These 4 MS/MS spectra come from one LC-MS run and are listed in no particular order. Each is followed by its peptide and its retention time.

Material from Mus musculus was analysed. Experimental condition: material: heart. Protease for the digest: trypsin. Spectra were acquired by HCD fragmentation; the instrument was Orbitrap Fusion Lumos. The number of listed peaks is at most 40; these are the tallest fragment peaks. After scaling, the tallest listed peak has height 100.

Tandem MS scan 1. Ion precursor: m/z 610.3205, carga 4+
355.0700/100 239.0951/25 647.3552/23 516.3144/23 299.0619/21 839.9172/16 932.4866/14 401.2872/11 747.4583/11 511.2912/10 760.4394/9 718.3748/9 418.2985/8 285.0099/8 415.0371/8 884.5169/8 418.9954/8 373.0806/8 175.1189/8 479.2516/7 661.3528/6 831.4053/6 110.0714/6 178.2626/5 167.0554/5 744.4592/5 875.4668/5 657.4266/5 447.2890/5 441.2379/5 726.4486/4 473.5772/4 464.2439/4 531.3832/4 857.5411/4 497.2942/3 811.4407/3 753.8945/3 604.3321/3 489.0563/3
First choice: (+304.21)-LITDHHWNNAGDLMDLIR
Assignment confidence: 99%
Matched peaks:
- 175.1189: y1 +R
- 401.2872: y3 +LI
- 516.3144: y4 +D
- 647.3552: y5 +M
- 760.4394: y6 +L
- 875.4668: y7 +D
- 932.4866: y8 +G
- 418.2985: b1 +(+304.21)-L
- 531.3832: b2 +I
- 747.4583: b4 +TD
- 884.5169: b5 +H
- 511.2912: b6++ +H
- 604.3321: b7++ +W
- 661.3528: b8++ +N
- 441.2379: b8+++
- 718.3748: b9++ +N
- 479.2516: b9+++
- 753.8945: b10++ +A
- 839.9172: b12++ +GD
- 831.4053: b12-NH3++
- 110.0714: H immonium
RT (min): 84.0

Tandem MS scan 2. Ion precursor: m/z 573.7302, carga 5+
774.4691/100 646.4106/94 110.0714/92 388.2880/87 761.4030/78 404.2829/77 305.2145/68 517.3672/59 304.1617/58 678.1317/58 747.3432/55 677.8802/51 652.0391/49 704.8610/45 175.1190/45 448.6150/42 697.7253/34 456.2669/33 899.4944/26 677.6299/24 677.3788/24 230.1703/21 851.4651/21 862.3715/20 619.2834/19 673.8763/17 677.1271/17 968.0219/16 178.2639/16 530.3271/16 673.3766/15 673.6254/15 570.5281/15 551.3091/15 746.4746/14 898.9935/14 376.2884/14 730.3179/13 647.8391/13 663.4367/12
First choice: (+304.21)-VLEQHK(+304.21)LNK(+304.21)DQWEER
Assignment confidence: 99%
Matched peaks:
- 175.1190: y1 +R
- 304.1617: y2 +E
- 619.2834: y4 +WE
- 747.3432: y5 +Q
- 862.3715: y6 +D
- 647.8391: y7++ +K(+304.21)
- 704.8610: y8++ +N
- 761.4030: y9++ +L
- 652.0391: y10+++ +K(+304.21)
- 697.7253: y11+++ +H
- 404.2829: b1 +(+304.21)-V
- 517.3672: b2 +L
- 646.4106: b3 +E
- 774.4691: b4 +Q
- 456.2669: b5++ +H
- 448.6150: b6+++ +K(+304.21)
- 730.3179: y5-NH3
- 376.2884: a1
- 746.4746: a4
- 110.0714: H immonium
- 305.2145: whole tag
RT (min): 44.5

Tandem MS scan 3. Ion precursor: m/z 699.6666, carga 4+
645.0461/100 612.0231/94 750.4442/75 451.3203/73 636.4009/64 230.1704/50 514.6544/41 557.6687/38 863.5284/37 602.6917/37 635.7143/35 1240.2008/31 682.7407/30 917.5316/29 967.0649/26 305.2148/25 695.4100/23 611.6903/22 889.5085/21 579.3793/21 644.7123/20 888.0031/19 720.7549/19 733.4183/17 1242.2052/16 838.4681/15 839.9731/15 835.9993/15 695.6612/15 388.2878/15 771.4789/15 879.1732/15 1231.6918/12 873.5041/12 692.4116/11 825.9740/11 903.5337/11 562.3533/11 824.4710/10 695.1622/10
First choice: (+304.21)-AEK(+304.21)K(+304.21)GDEYVINGQK(+304.21)
Assignment confidence: 99%
Matched peaks:
- 451.3203: y1 +K(+304.21)
- 579.3793: y2 +Q
- 636.4009: y3 +G
- 750.4442: y4 +N
- 863.5284: y5 +I
- 771.4789: b6++
- 514.6544: b6+++
- 835.9993: b7++ +E
- 557.6687: b7+++
- 917.5316: b8++ +Y
- 612.0231: b8+++
- 967.0649: b9++ +V
- 645.0461: b9+++
- 682.7407: b10+++ +I
- 720.7549: b11+++ +N
- 562.3533: y2-NH3
- 733.4183: y4-NH3
- 695.1622: precursor-H2O++++
- 695.4100: precursor-NH3++++
- 305.2148: whole tag
- 695.6612: precursor-NH3++++ isotope
RT (min): 38.2

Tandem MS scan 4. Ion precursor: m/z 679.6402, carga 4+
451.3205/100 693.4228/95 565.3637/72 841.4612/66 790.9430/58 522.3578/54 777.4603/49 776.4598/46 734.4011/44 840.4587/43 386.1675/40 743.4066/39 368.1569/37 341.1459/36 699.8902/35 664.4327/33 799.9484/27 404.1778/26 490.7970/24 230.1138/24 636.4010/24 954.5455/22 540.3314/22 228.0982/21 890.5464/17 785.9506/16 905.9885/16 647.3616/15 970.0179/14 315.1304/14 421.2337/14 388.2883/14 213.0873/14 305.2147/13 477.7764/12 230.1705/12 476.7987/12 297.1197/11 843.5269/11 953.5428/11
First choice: (+304.21)-TVPLAGHVGFDSLPDQLVNK(+304.21)
Assignment confidence: 99%
Matched peaks:
- 451.3205: y1 +K(+304.21)
- 565.3637: y2 +N
- 664.4327: y3 +V
- 843.5269: b6
- 490.7970: b7++ +H
- 540.3314: b8++ +V
- 699.8902: b11++ +GFD
- 743.4066: b12++ +S
- 799.9484: b13++ +L
- 905.9885: b15++ +PD
- 970.0179: b16++ +Q
- 734.4011: b12-H2O++
- 790.9430: b13-H2O++
- 341.1459: int(PDQ)
- 305.2147: whole tag
RT (min): 81.4